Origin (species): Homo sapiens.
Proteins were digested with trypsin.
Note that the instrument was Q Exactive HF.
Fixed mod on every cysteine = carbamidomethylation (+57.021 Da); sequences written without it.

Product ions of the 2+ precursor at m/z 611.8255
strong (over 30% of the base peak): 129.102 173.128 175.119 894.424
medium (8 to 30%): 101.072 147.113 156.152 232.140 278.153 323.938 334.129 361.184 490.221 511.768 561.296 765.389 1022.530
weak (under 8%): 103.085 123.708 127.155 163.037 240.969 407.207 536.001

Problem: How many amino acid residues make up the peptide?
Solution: Length: 10 residues.

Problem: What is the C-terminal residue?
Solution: R, that is, arginine.

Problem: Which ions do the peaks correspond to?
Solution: 173.128 a2, 175.119 y1, 232.140 y2, 361.184 y3, 490.221 y4, 511.768 y8 2+, 561.296 y9 2+, 765.389 y6, 894.424 y7, 1022.530 y8

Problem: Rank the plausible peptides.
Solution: TVKEFKEEGR
Confidence: firm

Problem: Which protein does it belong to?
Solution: Coiled-coil domain-containing protein 93 (CCDC93, Q567U6), residues 608 to 617.

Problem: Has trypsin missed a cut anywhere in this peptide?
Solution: 2, C-terminal to K3 and K6.

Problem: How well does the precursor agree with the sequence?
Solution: The computed m/z is 611.8250; the error is therefore +0.9 ppm.

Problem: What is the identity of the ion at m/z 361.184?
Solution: m/z 361.184 corresponds to y3, i.e. the last 3 residues (EGR), charge 1+.